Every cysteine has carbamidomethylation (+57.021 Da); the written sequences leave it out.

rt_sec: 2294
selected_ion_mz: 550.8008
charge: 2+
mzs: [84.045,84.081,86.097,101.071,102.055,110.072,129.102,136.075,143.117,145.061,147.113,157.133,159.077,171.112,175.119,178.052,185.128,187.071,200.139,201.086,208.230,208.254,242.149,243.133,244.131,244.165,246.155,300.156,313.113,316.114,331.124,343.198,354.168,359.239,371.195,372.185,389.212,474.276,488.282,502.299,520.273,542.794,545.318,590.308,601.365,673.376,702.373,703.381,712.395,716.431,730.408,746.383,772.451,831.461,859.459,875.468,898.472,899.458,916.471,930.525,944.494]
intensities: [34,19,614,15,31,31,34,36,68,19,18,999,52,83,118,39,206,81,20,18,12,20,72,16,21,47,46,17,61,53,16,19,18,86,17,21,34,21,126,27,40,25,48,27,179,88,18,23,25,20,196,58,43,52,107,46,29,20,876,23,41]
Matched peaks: {"84.045": "immonium E-H2O", "86.097": "immonium L/I", "102.055": "immonium E", "143.117": "int(IG-CO)", "157.133": "a2", "159.077": "int(GE-CO)", "171.112": "int(IG)", "175.119": "y1", "185.128": "b2", "187.071": "int(GE)", "242.149": "b3", "243.133": "int(EI)", "246.155": "y2", "300.156": "int(IGE)", "316.114": "int(GEE)", "343.198": "a4", "359.239": "y3", "371.195": "b4", "488.282": "y4", "601.365": "y5", "712.395": "y6-H2O", "730.408": "y6", "916.471": "y8"}
Assignment: AIGEEIELAR
P(correct): 0.99
Theoretical neutral mass: 1099.5873 Da
Error: -0.3 ppm
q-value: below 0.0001
Source protein: Polyphosphate kinase (ppk, A0A9R0U781)
Neutral mass: 1099.587 Da

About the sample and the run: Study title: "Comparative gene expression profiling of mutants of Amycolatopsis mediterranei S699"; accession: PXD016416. Derived from Amycolatopsis mediterranei S699. Proteolytic enzyme: trypsin. Analysis was carried out on Q Exactive.